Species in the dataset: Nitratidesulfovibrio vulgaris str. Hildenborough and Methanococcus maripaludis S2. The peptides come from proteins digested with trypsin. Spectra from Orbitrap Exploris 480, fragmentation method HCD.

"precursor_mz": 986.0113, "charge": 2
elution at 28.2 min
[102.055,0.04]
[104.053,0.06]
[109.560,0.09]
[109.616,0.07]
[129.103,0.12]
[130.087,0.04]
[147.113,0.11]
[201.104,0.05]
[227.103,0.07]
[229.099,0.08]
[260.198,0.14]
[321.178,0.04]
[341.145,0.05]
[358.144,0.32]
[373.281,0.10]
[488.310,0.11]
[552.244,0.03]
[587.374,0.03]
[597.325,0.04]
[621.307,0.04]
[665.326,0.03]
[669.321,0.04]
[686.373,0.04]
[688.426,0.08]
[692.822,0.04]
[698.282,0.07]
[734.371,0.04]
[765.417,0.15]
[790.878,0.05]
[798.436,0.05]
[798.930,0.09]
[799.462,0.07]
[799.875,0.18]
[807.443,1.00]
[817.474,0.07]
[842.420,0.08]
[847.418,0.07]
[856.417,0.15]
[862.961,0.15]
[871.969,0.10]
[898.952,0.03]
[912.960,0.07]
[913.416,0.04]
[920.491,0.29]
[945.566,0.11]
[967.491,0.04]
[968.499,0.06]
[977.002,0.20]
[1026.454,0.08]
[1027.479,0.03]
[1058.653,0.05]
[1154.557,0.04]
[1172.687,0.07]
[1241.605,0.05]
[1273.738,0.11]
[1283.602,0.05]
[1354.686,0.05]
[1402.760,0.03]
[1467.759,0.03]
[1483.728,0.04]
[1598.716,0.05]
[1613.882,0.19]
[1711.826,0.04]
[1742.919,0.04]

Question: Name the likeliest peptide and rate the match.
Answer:
1) MPEPNETNLKETVDIIK | 0.99

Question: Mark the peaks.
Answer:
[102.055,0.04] [imm E]
[104.053,0.06] [imm M]
[109.560,0.09] [unknown]
[109.616,0.07] [unknown]
[129.103,0.12] [y1-H2O]
[130.087,0.04] [y1-NH3]
[147.113,0.11] [y1]
[201.104,0.05] [a2]
[227.103,0.07] [int. PE]
[229.099,0.08] [b2]
[260.198,0.14] [y2]
[321.178,0.04] [unknown]
[341.145,0.05] [int. EPN]
[358.144,0.32] [b3]
[373.281,0.10] [y3]
[488.310,0.11] [y4]
[552.244,0.03] [unknown]
[587.374,0.03] [y5]
[597.325,0.04] [unknown]
[621.307,0.04] [unknown]
[665.326,0.03] [unknown]
[669.321,0.04] [int. PNETNL]
[686.373,0.04] [unknown]
[688.426,0.08] [y6]
[692.822,0.04] [b12²⁺]
[698.282,0.07] [b6]
[734.371,0.04] [unknown]
[765.417,0.15] [unknown]
[790.878,0.05] [b14-H2O²⁺]
[798.436,0.05] [y14-H2O²⁺]
[798.930,0.09] [y14-NH3²⁺]
[799.462,0.07] [y7-H2O]
[799.875,0.18] [b14²⁺]
[807.443,1.00] [y14²⁺]
[817.474,0.07] [y7]
[842.420,0.08] [unknown]
[847.418,0.07] [b15-H2O²⁺]
[856.417,0.15] [b15²⁺]
[862.961,0.15] [y15-H2O²⁺]
[871.969,0.10] [y15²⁺]
[898.952,0.03] [unknown]
[912.960,0.07] [b16²⁺]
[913.416,0.04] [unknown]
[920.491,0.29] [y16²⁺]
[945.566,0.11] [y8]
[967.491,0.04] [unknown]
[968.499,0.06] [unknown]
[977.002,0.20] [precursor-H2O²⁺]
[1026.454,0.08] [b9]
[1027.479,0.03] [unknown]
[1058.653,0.05] [y9]
[1154.557,0.04] [b10]
[1172.687,0.07] [y10]
[1241.605,0.05] [unknown]
[1273.738,0.11] [y11]
[1283.602,0.05] [b11]
[1354.686,0.05] [unknown]
[1402.760,0.03] [unknown]
[1467.759,0.03] [unknown]
[1483.728,0.04] [b13]
[1598.716,0.05] [unknown]
[1613.882,0.19] [y14]
[1711.826,0.04] [b15]
[1742.919,0.04] [y15]

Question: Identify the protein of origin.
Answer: Phosphoglucosamine mutase (glmM, Q6LYB4, Methanococcus maripaludis), residues 200 to 216.

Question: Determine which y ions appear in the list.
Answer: y1, y2, y3, y4, y5, y6, y7, y8, y9, y10, y11, y14, y15 and y16.